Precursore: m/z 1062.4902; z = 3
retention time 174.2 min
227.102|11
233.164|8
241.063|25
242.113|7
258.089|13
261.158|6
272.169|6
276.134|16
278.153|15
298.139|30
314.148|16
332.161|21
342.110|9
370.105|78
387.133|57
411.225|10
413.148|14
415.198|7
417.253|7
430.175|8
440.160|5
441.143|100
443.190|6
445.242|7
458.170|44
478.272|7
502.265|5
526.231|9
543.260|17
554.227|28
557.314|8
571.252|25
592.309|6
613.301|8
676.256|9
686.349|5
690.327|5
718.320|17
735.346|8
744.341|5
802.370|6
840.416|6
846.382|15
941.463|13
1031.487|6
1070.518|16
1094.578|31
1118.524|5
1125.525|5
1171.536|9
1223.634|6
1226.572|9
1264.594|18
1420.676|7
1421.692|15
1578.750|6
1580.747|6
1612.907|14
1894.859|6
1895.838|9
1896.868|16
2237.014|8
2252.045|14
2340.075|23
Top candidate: C[Carbamidomethyl]PEALFQPSFLGMESAGVH[Carbamidomethyl]ETTFNSIMK - fairly confident
Theoretical neutral mass: 3184.4668 Da; Error: -5.6 ppm; Explained intensity: 45%; Cleavages seen: 16 of 27; From protein: Actin-2 (P53471); Taxon: Schistosoma mansoni; Residues whose order the peaks leave open: C1-P2, P8-L11, G12-E14, S15-A16, G17-V18, T22-F23, S25-I26, M27-K28
Fragment matches: 258.089 = b2, 278.153 = y2, 298.139 = internal-PEA, 314.148 = internal-PSF-H2O, 332.161 = internal-PSF, 387.133 = b3, 411.225 = internal-PEAL, 430.175 = a4, 440.160 = b4-H2O, 445.242 = internal-PSFL, 458.170 = b4, 478.272 = y4, 502.265 = internal-PSFLG, 543.260 = a5, 571.252 = b5, 592.309 = y5, 686.349 = internal-PEALFQ, 690.327 = a6, 718.320 = b6, 840.416 = y7, 846.382 = b7, 941.463 = y8, 1070.518 = y9, 1264.594 = y10, 1420.676 = y12, 1578.750 = y14, 1895.838 = y17, 2340.075 = y21

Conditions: The analysed material came from Schistosoma mansoni. The sample: material: male posterior third (back end); time: adult, 45 days after mouse infection; sex: male. The proteins were cleaved with trypsin.